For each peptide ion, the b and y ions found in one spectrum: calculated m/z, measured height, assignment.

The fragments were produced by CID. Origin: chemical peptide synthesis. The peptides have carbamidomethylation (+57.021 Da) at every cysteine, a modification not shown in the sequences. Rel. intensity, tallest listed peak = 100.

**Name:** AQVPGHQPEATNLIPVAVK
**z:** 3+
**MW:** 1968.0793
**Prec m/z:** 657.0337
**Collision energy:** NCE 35
#mass	Height [%]	Ion
200.103	5.5	b2
246.181	0.4	y2
257.173	0.1	y5^2+
299.171	8.6	b3
317.218	0.5	y3
359.685	0.5	b7^2+
370.257	0.2	y7^2+
396.224	0.1	b4
408.212	0.3	b8^2+
416.287	0.6	y4
427.279	0.9	y8^2+
453.246	0.4	b5
472.733	1.6	b9^2+
477.803	1.1	y9^2+
508.251	3.5	b10^2+
513.321	13.6	y10^2+
513.340	13.6	y5
558.775	6.4	b11^2+
615.797	5.5	b12^2+
626.369	18.3	y12^2+
626.424	18.3	y6
672.339	16.2	b13^2+
690.398	0.6	y13^2+
718.363	1.6	b7
728.881	15.1	b14^2+
739.508	7.8	y7
758.928	1.1	y14^2+
777.407	0.5	b15^2+
787.438	1.3	y15^2+
815.416	0.7	b8
835.965	100.0	y16^2+
853.551	6.0	y8
862.460	0.8	b17^2+
885.499	30.7	y17^2+
911.994	1.1	b18^2+
944.458	1.0	b9
949.528	0.3	y18^2+
954.598	2.6	y9
1015.496	1.8	b10
1025.635	1.3	y10
1116.543	0.5	b11
1230.586	0.1	b12
1251.731	0.4	y12
1343.670	0.1	b13
1456.754	0.1	b14

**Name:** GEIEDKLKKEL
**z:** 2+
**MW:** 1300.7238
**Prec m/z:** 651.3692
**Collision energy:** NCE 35
#mass	Height [%]	Ion
187.071	1.9	b2
261.145	2.8	y2
300.155	4.7	b3
315.713	1.7	y5^2+
379.760	1.9	y6^2+
389.239	16.5	y3
393.206	0.5	b7^2+
429.198	6.4	b4
437.274	4.1	y7^2+
457.253	0.7	b8^2+
501.795	8.3	y8^2+
517.334	9.1	y4
521.301	26.0	b9^2+
544.225	11.5	b5
558.337	64.6	y9^2+
585.822	100.0	b10^2+
630.419	14.0	y5
672.320	3.0	b6
758.513	22.9	y6
785.404	19.1	b7
873.540	16.1	y7
913.499	19.2	b8
1002.583	9.7	y8
1041.594	13.9	b9
1115.667	2.7	y9
1170.636	0.3	b10

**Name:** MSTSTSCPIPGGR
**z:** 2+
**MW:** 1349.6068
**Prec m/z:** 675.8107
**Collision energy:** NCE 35
#mass	Height [%]	Ion
219.080	0.6	b2
232.140	0.6	y2
289.162	1.9	y3
320.127	0.9	b3
378.695	0.7	y7^2+
386.215	100.0	y4
407.159	1.2	b4
422.211	0.2	y8^2+
499.299	1.7	y5
508.207	1.6	b5
516.251	0.9	y10^2+
566.774	8.3	y11^2+
595.239	1.8	b6
596.352	50.5	y6
610.290	3.1	y12^2+
755.270	5.9	b7
756.382	23.7	y7
843.414	23.6	y8
852.323	0.5	b8
944.462	9.8	y9
965.407	38.0	b9
1031.494	7.5	y10
1062.459	1.9	b10
1119.481	1.0	b11
1132.542	2.7	y11
1176.502	1.1	b12
1219.574	1.1	y12

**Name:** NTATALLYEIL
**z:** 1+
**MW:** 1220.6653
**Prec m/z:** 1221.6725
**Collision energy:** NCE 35
#mass	Height [%]	Ion
374.229	0.1	y3
388.183	0.1	b4
459.220	0.2	b5
537.292	1.4	y4
572.304	3.0	b6
650.376	3.7	y5
685.388	7.3	b7
763.460	1.4	y6
834.497	2.7	y7
848.451	10.7	b8
935.545	0.8	y8
977.494	48.4	b9
1006.582	0.6	y9
1090.578	100.0	b10
1107.630	0.4	y10

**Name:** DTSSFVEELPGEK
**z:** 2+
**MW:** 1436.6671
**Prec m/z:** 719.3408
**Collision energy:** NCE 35
#mass	Height [%]	Ion
217.082	1.4	b2
276.155	1.1	y2
304.114	1.7	b3
333.177	3.4	y3
391.146	1.4	b4
401.203	0.2	y7^2+
430.230	100.0	y4
524.271	1.4	y9^2+
538.214	8.4	b5
543.314	27.0	y5
567.787	0.5	y10^2+
611.304	11.2	y11^2+
637.283	19.6	b6
661.827	57.1	y12^2+
672.356	21.2	y6
766.325	9.4	b7
801.399	56.1	y7
895.368	17.4	b8
900.467	52.4	y8
1008.452	63.3	b9
1047.536	16.2	y9
1105.505	2.0	b10
1134.568	7.1	y10
1162.526	0.8	b11
1221.600	6.0	y11
1291.569	6.8	b12
1322.647	0.1	y12

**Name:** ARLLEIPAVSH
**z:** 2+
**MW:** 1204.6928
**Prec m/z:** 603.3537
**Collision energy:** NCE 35
#mass	Height [%]	Ion
228.146	2.0	b2
243.109	35.9	y2
292.182	0.5	b5^2+
312.179	0.1	y6^2+
341.230	1.5	b3
342.177	8.3	y3
348.724	0.3	b6^2+
376.701	0.2	y7^2+
397.250	4.0	b7^2+
413.214	2.7	y4
432.769	4.1	b8^2+
433.243	4.1	y8^2+
454.314	3.9	b4
482.303	3.2	b9^2+
489.785	0.7	y9^2+
510.267	57.6	y5
525.819	3.7	b10^2+
567.835	2.1	y10^2+
583.356	28.9	b5
623.351	12.3	y6
696.440	69.8	b6
752.394	3.3	y7
793.493	3.0	b7
864.530	25.1	b8
865.478	10.3	y8
963.599	100.0	b9
978.562	3.8	y9
1050.631	70.8	b10

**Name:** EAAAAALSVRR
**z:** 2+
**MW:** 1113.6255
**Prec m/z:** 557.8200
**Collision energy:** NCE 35
#mass	Height [%]	Ion
175.119	20.7	y1
201.087	6.1	b2
272.124	11.1	b3
315.706	3.8	y5^2+
331.220	2.7	y2
343.161	8.0	b4
351.224	6.5	y6^2+
386.743	6.9	y7^2+
414.198	7.3	b5
422.262	14.6	y8^2+
430.288	4.1	y3
457.780	18.3	y9^2+
470.764	0.3	b10^2+
485.235	8.3	b6
493.299	100.0	y10^2+
517.320	14.0	y4
598.320	7.0	b7
630.405	11.3	y5
685.352	11.3	b8
701.442	11.8	y6
772.479	8.0	y7
784.420	0.5	b9
843.516	3.0	y8
914.553	1.2	y9
940.521	41.4	b10
985.590	0.1	y10

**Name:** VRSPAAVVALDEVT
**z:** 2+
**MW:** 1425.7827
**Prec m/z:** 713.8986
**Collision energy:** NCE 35
#mass	Height [%]	Ion
219.134	1.2	y2
256.177	2.3	b2
341.206	1.5	b7^2+
343.209	1.3	b3
348.177	0.9	y3
390.740	2.0	b8^2+
426.259	3.9	b9^2+
440.262	0.5	b4
463.203	5.4	y4
482.801	6.7	b10^2+
511.299	3.8	b5
540.314	6.1	b11^2+
576.288	6.4	y5
582.336	9.0	b6
604.835	77.8	b12^2+
647.325	17.4	y6
654.370	100.0	b13^2+
664.364	8.8	y13^2+
681.404	23.5	b7
746.393	11.3	y7
780.473	30.1	b8
845.461	3.2	y8
851.510	14.4	b9
916.499	1.8	y9
964.594	26.7	b10
987.536	0.4	y10
1079.621	7.6	b11
1084.589	1.9	y11
1171.620	2.2	y12
1208.663	12.6	b12
1307.732	2.4	b13
1327.722	0.1	y13

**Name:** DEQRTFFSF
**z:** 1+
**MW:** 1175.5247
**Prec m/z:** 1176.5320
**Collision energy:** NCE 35
#mass	Height [%]	Ion
373.135	0.2	b3
400.187	0.4	y3
529.237	3.9	b4
547.255	1.3	y4
630.284	1.9	b5
648.303	0.3	y5
777.353	1.9	b6
804.404	3.3	y6
924.421	5.1	b7
932.462	94.9	y7
1011.453	12.3	b8
1061.505	100.0	y8

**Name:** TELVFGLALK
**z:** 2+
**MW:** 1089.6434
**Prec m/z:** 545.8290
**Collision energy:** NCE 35
#mass	Height [%]	Ion
231.098	29.4	b2
251.173	1.0	y5^2+
260.197	6.5	y2
324.708	3.4	y6^2+
331.234	6.5	y3
344.182	31.0	b3
374.242	1.1	y7^2+
430.784	8.4	y8^2+
443.250	39.5	b4
444.318	15.9	y4
495.305	6.5	y9^2+
501.340	100.0	y5
590.318	39.2	b5
647.340	16.4	b6
648.408	91.7	y6
747.476	38.2	y7
760.424	8.9	b7
831.461	6.4	b8
860.560	74.6	y8
944.545	17.0	b9
989.603	0.4	y9

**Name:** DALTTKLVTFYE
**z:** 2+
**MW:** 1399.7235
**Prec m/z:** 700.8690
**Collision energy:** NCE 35
#mass	Height [%]	Ion
187.071	0.1	b2
300.155	4.1	b3
311.124	51.2	y2
372.219	0.2	b7^2+
401.203	4.8	b4
450.247	0.1	y7^2+
458.192	13.6	y3
472.277	0.4	b9^2+
500.771	0.3	y8^2+
502.251	2.9	b5
545.811	6.9	b10^2+
551.295	0.5	y9^2+
559.240	68.1	y4
607.837	7.0	y10^2+
627.342	36.5	b11^2+
630.346	5.5	b6
643.356	1.0	y11^2+
658.308	11.1	y5
743.430	12.3	b7
771.392	7.4	y6
842.498	100.0	b8
899.487	6.9	y7
943.546	25.8	b9
1000.535	11.9	y8
1090.614	61.0	b10
1101.583	15.5	y9
1214.667	0.8	y10
1253.678	11.5	b11

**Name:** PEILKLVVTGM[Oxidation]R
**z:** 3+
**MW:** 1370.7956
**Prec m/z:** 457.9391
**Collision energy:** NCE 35
#mass	Height [%]	Ion
175.119	7.3	y1
190.092	0.3	y3^2+
227.103	30.3	b2
240.615	5.6	y4^2+
290.150	6.5	y5^2+
291.186	0.9	b5^2+
322.154	2.3	y2
340.187	25.3	b3
347.729	7.8	b6^2+
379.176	38.8	y3
396.226	3.4	y7^2+
397.263	42.7	b7^2+
446.797	21.4	b8^2+
453.271	0.1	b4
460.273	1.0	y8^2+
480.223	87.4	y4
497.321	8.3	b9^2+
516.815	15.0	y9^2+
573.357	100.0	y10^2+
579.292	79.6	y5
581.366	67.1	b5
599.349	1.3	b11^2+
637.879	27.2	y11^2+
678.360	18.8	y6
694.450	10.3	b6
791.444	8.0	y7
793.518	10.8	b7
892.587	3.2	b8
919.539	0.9	y8
993.634	0.1	b9
1032.623	0.1	y9
1050.656	0.1	b10

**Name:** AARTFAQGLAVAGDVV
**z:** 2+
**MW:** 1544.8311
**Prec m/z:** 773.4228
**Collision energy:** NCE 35
#mass	Height [%]	Ion
217.155	0.2	y2
299.183	3.2	b3
332.182	0.6	y3
389.203	4.6	y4
400.230	1.1	b4
402.212	0.2	b8^2+
458.754	2.0	b9^2+
460.240	22.8	y5
494.272	9.3	b10^2+
543.806	23.6	b11^2+
547.299	8.6	b5
559.309	18.3	y6
579.325	15.1	b12^2+
607.836	4.7	b13^2+
618.336	15.6	b6
630.346	28.4	y7
665.349	87.7	b14^2+
702.386	5.4	y14^2+
714.883	79.0	b15^2+
737.904	1.3	y15^2+
743.430	3.8	y8
746.394	27.8	b7
800.451	9.6	y9
803.416	4.5	b8
916.500	46.6	b9
928.510	10.2	y10
987.537	47.2	b10
999.547	7.0	y11
1086.605	100.0	b11
1146.615	1.3	y12
1157.643	37.9	b12
1214.664	4.8	b13
1247.663	2.7	y13
1329.691	9.7	b14
1403.764	0.1	y14
1428.759	0.1	b15

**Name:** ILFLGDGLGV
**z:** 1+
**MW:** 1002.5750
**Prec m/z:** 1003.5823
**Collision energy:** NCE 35
#mass	Height [%]	Ion
288.192	0.2	y3
345.213	0.6	y4
374.244	4.4	b3
460.240	5.5	y5
487.328	4.3	b4
517.262	29.9	y6
544.349	11.9	b5
630.346	24.9	y7
659.376	15.3	b6
716.398	32.5	b7
777.414	31.0	y8
829.482	100.0	b8
886.503	48.0	b9
890.498	1.6	y9